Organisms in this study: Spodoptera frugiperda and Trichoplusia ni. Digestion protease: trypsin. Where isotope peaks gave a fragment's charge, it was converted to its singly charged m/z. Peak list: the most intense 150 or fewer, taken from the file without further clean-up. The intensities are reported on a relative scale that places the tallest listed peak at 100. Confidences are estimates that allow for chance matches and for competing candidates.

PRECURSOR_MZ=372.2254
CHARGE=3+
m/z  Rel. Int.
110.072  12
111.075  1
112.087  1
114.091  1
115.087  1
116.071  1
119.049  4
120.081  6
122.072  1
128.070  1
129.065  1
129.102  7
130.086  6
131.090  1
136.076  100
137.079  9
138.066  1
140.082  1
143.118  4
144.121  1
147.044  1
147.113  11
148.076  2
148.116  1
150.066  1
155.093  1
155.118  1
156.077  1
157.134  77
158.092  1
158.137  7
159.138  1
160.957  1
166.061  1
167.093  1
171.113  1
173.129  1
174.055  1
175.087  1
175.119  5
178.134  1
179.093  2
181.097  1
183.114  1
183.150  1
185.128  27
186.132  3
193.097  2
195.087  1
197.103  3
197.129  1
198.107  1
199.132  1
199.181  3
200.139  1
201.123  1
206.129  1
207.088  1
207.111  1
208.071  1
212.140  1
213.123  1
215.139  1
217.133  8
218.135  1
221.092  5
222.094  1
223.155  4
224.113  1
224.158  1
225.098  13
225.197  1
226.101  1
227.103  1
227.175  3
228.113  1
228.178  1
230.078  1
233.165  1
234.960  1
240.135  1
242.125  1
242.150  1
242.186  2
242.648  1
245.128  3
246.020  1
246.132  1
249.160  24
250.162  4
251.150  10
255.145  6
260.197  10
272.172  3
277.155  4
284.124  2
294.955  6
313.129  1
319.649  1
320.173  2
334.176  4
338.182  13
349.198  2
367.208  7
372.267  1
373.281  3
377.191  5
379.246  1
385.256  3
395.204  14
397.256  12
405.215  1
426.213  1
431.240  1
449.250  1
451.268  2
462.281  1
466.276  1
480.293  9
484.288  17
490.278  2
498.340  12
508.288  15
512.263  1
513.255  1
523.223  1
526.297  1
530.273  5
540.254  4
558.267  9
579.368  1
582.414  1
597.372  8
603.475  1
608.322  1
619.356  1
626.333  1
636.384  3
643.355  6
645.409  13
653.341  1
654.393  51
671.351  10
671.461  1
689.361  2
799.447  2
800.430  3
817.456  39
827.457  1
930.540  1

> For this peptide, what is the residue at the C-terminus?
It is lysine (K).

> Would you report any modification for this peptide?
No, there is none to report.

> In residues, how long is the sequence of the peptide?
A total of 10 residues.

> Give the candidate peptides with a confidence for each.
LALYGLSHLK
P(correct): 99%

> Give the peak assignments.
110.072 -> immonium H, 111.075 -> immonium H isotope, 129.102 -> y1-H2O, 130.086 -> y1-NH3, 131.090 -> y1-NH3 isotope, 136.076 -> immonium Y, 137.079 -> immonium Y isotope, 143.118 -> GL-CO internal, 144.121 -> GL-CO internal isotope, 147.113 -> y1, 148.116 -> y1 isotope, 157.134 -> a2, 158.137 -> a2 isotope, 171.113 -> GL internal, 173.129 -> LS-CO internal, 183.114 -> LS-H2O internal, 185.128 -> b2, 186.132 -> b2 isotope, 193.097 -> YG-CO internal, 197.103 -> SH-CO internal, 198.107 -> SH-CO internal isotope, 199.132 -> y3^2+, 201.123 -> LS internal, 207.088 -> SH-H2O internal, 221.092 -> YG internal, 222.094 -> YG internal isotope, 223.155 -> HL-CO internal, 224.158 -> HL-CO internal isotope, 225.098 -> SH internal, 226.101 -> SH internal isotope, 242.186 -> y2-H2O, 242.648 -> y4^2+, 249.160 -> LY-CO internal, 250.162 -> LY-CO internal isotope, 251.150 -> HL internal, 260.197 -> y2, 277.155 -> LY internal, 320.173 -> LSH-H2O internal, 334.176 -> LYG internal, 338.182 -> LSH internal, 379.246 -> y3-H2O, 395.204 -> GLSH internal, 397.256 -> y3, 405.215 -> ALYG internal, 451.268 -> LSHL internal, 466.276 -> y4-H2O, 484.288 -> y4, 597.372 -> y5, 636.384 -> y6-H2O, 654.393 -> y6, 799.447 -> y7-H2O, 800.430 -> y7-NH3, 817.456 -> y7, 930.540 -> y8

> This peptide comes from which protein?
Double-strand break repair protein (LOC118263515, A0A2H1WIB5, Spodoptera frugiperda), residues 174 to 183 (shared; other genes: 1).

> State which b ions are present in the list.
b2.

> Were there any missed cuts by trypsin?
It has none.

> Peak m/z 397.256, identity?
At m/z 397.256: y3, corresponding to the last 3 residues (HLK), charge 1+.